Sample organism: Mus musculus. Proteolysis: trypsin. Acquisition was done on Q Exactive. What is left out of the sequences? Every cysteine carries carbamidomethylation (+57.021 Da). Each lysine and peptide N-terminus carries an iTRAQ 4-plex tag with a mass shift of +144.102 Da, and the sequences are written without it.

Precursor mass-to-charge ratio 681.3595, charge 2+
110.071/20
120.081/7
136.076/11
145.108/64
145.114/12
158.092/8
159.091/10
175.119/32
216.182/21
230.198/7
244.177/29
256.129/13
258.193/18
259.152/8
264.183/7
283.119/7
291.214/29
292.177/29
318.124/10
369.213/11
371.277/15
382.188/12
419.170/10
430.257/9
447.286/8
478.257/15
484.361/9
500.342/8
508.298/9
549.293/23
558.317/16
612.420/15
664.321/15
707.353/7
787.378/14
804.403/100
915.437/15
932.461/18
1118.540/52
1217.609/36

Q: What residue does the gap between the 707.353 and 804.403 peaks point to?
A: gap=97.050; residue=proline (P); residue mass=97.053

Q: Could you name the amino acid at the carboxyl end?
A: Arginine (R)

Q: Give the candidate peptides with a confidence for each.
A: VWQPSALTCR
Assignment confidence: 0.99

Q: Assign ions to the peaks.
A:
175.119	y(1) +R
707.353	y(6)
804.403	y(7) +P
932.461	y(8) +Q
1118.540	y(9) +W
244.177	b(1) +V
430.257	b(2) +W
558.317	b(3) +Q
158.092	y(1)-NH3
318.124	y(2)-NH3
419.170	y(3)-NH3
787.378	y(7)-NH3
915.437	y(8)-NH3
216.182	a(1)
256.129	internal PSA
369.213	internal PSAL
159.091	imm(W)
145.108	whole tag

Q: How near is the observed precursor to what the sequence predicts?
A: Theoretical m/z = 681.3594, thus error = +0.1 ppm.

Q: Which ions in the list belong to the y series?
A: y1, y6, y7, y8 and y9.

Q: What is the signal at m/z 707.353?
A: m/z 707.353 is due to y(6), that is, the last 6 residues (SALTCR), charge 1+.